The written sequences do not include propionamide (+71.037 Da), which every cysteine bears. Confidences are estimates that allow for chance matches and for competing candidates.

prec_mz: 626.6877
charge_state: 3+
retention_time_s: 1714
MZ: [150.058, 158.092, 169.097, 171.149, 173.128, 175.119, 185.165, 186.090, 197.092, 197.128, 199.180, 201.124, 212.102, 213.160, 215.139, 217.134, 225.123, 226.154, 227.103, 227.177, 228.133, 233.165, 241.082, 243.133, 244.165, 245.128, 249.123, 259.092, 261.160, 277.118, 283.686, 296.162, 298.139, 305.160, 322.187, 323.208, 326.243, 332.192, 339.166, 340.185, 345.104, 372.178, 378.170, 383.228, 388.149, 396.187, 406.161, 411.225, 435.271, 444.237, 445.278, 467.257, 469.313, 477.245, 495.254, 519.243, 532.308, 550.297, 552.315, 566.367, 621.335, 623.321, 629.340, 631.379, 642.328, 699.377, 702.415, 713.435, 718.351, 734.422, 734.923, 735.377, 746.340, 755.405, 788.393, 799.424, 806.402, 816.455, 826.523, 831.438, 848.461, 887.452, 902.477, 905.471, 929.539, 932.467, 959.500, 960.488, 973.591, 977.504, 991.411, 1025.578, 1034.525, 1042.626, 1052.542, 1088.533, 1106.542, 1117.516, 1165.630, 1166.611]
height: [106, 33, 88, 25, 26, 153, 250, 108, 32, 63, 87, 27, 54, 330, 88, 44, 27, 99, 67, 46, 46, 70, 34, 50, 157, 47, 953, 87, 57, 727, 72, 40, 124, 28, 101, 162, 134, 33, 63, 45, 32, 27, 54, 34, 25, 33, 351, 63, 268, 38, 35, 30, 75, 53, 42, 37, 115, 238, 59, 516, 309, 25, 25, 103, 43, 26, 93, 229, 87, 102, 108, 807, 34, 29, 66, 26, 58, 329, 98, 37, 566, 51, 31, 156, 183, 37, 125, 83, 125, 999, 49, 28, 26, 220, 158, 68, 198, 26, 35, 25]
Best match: APELPGGPSVFIFPPKPK (0.99)
Modified residues: none
Formula: C92H140N20O22
Precursor error: -2.0 ppm
Explained intensity: 19%
Backbone bonds with an ion: 10 of 17
Peptide ends: one end was not made by the enzyme
Order not shown by the fragments: A1-P2, P5-S9, P15-K16, P17-K18
Marked peaks: 169.097: b2, 226.154: y2-H2O, 244.165: y2, 283.686: y5²⁺, 298.139: b3, 383.228: a4, 411.225: b4, 469.313: y4, 566.367: y5, 713.435: y6, 734.422: y14²⁺, 734.923: y14²⁺ isotope, 788.393: b9-H2O, 806.402: b9, 826.523: y7, 905.471: b10, 973.591: y8, 1034.525: b11-H2O, 1052.542: b11, 1165.630: b12

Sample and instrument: Cleaved with trypsin. Fragmentation by HCD; spectra measured on Orbitrap Exploris 240.